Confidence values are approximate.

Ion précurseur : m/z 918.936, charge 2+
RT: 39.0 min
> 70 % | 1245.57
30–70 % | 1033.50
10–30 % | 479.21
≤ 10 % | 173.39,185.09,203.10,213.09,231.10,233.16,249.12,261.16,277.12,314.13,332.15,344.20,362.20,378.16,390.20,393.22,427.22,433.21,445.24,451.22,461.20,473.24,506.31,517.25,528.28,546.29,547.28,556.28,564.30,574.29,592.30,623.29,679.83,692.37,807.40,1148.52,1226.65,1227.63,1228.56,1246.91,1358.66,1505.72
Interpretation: TTEFLPDPEDGQ[+0.9840]LAFR, 0.98
Mods: deamidation on Q12; Calculated mass: 1835.8578 Da; Explained intensity: 90%; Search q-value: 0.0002; Organism: Ferrimicrobium acidiphilum; Measured neutral mass: 1835.857 Da; Residues whose order the peaks leave open: P8-E9, G11-Q12, A14-R16
Peak labels: {"y3": 393.22, "y4": 506.31, "y6": 692.37, "y7": 807.40, "y9": 1033.50, "y9(2+)": 517.25, "y10": 1148.52, "y11": 1245.57, "y11(2+)": 623.29, "y12": 1358.66, "y12(2+)": 679.83, "y13": 1505.72, "b2": 203.10, "b3": 332.15, "b4": 479.21, "b5": 592.30, "b2-18": 185.09, "b3-18": 314.13, "b4-18": 461.20, "b5-18": 574.29, "a4": 451.22, "a5": 564.30, "internal PD": 213.09, "internal TE": 231.10, "internal FL-28": 233.16, "internal EF-28": 249.12, "internal FL": 261.16, "internal EF": 277.12, "internal TEF": 378.16, "internal EFL": 390.20, "internal FLPD": 473.24}

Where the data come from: Organism of origin: Ferrimicrobium acidiphilum DSM 19497. The proteins had been digested by trypsin. Mass spectrometer Orbitrap Fusion, fragmentation HCD.